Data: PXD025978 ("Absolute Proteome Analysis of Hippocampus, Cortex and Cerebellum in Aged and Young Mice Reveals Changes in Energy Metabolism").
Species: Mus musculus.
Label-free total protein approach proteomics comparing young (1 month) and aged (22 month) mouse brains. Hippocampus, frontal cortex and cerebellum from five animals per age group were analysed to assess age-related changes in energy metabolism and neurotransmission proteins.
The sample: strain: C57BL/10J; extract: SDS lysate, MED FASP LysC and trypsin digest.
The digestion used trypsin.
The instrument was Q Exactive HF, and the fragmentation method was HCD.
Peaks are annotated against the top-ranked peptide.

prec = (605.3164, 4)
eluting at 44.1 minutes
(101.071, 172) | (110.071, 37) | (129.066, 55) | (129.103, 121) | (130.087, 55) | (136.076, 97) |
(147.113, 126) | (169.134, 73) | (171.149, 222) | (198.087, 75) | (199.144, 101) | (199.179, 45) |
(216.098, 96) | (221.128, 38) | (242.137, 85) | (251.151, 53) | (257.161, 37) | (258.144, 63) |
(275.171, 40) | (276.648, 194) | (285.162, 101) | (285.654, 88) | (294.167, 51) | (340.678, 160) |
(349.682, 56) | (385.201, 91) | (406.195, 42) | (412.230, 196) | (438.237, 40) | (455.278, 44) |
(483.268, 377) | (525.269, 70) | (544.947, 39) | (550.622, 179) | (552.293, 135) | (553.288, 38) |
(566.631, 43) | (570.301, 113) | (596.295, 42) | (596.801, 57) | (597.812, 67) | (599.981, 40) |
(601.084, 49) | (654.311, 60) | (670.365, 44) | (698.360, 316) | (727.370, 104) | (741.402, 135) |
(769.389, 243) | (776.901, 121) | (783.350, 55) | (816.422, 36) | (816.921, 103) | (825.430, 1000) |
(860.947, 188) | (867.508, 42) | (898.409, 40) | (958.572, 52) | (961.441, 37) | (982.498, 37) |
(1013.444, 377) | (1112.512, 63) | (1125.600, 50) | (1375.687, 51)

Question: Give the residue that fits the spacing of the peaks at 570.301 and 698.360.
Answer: Gap: 128.059 | Match: glutamine (Q) | Residue mass: 128.059

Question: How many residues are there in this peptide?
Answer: Number of residues: 22.

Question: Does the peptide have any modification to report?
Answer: No.

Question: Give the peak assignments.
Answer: 825.430 y14++ | 483.268 b5+ | 698.360 b7+ | 769.389 b8+ | 412.230 b4+ | 276.648 b6-H2O++ | 860.947 y15++ | 550.622 y14+++ | 101.071 imm(Q) | 340.678 b7-H2O++ | 741.402 a8+ | 552.293 b6-H2O+ | 147.113 y1+ | 129.103 y1-H2O+ | 776.901 y13++ | 570.301 b6+ | 727.370 y12++ | 816.921 y14-NH3++ | 136.076 imm(Y) | 216.098 internal SQ | 385.201 b8++ | 285.654 b6++ | 242.137 b5++ | 198.087 internal SQ-H2O | 525.269 y4+ | 258.144 y2-NH3+ | 654.311 y5+ | 596.801 y10-H2O++ | 349.682 b7++ | 130.087 y1-NH3+ | 783.350 y6+ | 670.365 a7+ | 438.237 y3+ | 275.171 y2+ | 257.161 y2-H2O+ | 982.498 b19-NH3++ | 816.422 y14-H2O++

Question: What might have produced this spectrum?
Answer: RSPAASQAPVSRVSLQEESYQK
Est. probability: 0.99
Other candidates: none

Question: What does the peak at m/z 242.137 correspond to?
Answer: At m/z 242.137 the ion is b5++, which denotes the first 5 residues (RSPAA), charge 2+.